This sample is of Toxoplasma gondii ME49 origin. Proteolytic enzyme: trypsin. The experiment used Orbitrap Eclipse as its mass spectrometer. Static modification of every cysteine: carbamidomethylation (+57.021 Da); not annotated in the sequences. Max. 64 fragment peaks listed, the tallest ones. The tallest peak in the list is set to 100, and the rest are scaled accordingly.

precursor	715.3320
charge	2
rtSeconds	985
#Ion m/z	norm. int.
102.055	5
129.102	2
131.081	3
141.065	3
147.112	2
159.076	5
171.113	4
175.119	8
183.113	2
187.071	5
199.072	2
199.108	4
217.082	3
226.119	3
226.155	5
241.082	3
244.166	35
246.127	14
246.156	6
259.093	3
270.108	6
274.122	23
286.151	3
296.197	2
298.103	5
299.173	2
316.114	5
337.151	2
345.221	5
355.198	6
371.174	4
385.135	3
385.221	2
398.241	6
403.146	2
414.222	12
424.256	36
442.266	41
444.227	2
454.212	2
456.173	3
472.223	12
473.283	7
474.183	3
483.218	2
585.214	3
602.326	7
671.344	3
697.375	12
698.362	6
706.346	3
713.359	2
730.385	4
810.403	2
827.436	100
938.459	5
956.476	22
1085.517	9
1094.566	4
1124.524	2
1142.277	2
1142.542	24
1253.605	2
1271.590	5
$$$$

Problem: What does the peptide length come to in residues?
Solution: The peptide has 13 residues.

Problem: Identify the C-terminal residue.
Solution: Arginine, symbol R.

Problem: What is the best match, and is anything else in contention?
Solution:
* ASEGEEPQEQVAR - confident

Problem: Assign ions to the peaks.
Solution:
m/z 102.055: immonium E
m/z 131.081: a2
m/z 141.065: b2-H2O
m/z 159.076: b2
m/z 171.113: int. VA
m/z 175.119: y1
m/z 187.071: int. EG
m/z 199.072: int. SE-H2O
m/z 217.082: int. SE
m/z 226.119: int. PQ
m/z 241.082: int. EE-H2O
m/z 246.156: y2
m/z 259.093: int. EE
m/z 270.108: b3-H2O
m/z 298.103: int. EGE-H2O
m/z 299.173: int. QVA
m/z 316.114: int. EGE
m/z 345.221: y3
m/z 403.146: int. SEGE
m/z 414.222: y7 2+
m/z 456.173: b5-H2O
m/z 473.283: y4
m/z 474.183: b5
m/z 483.218: int. PQEQ
m/z 585.214: b6-H2O
m/z 602.326: y5
m/z 713.359: y6-NH3
m/z 730.385: y6
m/z 810.403: y7-NH3
m/z 827.436: y7
m/z 938.459: y8-H2O
m/z 956.476: y8
m/z 1085.517: y9
m/z 1124.524: y10-H2O
m/z 1142.542: y10
m/z 1271.590: y11

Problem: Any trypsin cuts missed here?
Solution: None.

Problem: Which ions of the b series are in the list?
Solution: b2 and b5.

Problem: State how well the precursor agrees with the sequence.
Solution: With a calculated m/z of 715.3313, the error comes to +0.9 ppm.

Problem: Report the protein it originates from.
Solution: Dynein heavy chain, cytoplasmic (TGME49_294550, S8FCG7), residues 2582 to 2594.